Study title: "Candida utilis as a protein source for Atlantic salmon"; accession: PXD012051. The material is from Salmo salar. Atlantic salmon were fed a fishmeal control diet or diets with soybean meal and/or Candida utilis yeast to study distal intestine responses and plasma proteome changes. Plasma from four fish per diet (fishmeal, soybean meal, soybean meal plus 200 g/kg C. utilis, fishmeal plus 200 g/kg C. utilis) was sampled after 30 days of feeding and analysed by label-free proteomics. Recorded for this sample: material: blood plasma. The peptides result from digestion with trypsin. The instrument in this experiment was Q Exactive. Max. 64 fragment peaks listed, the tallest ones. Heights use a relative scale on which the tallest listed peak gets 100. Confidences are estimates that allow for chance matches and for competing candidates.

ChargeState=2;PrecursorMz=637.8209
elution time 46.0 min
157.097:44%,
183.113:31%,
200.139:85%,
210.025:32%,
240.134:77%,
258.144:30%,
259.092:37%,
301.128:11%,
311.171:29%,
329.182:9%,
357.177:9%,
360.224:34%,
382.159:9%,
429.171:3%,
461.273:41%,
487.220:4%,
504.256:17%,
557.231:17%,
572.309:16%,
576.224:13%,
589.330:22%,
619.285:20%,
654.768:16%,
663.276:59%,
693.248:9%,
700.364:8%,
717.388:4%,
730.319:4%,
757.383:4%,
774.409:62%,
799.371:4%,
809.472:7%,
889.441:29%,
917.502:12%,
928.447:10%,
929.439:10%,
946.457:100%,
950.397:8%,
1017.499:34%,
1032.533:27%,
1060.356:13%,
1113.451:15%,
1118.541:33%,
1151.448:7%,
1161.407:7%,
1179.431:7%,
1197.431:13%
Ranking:
- [Carbamyl]-ITAGDGQQTGGVK (confidence 0.90)
Chemical formula: C51H87N17O21; Mass error: +0.8 ppm; Explained intensity: 53%; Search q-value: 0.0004; Measured neutral mass: 1273.627 Da
Interpreted peaks: y10 (946.457); b2-H2O (240.134); y8 (774.409); b1 (157.097); y5 (461.273); y4 (360.224); y11 (1017.499); y12 (1118.541); b2 (258.144); b3-H2O (311.171); y9 (889.441); y6 (589.330); y10-NH3 (929.439); y10-H2O (928.447); b3 (329.182); y7-NH3 (700.364); y7 (717.388); y8-NH3 (757.383); internal DGQQ (429.171)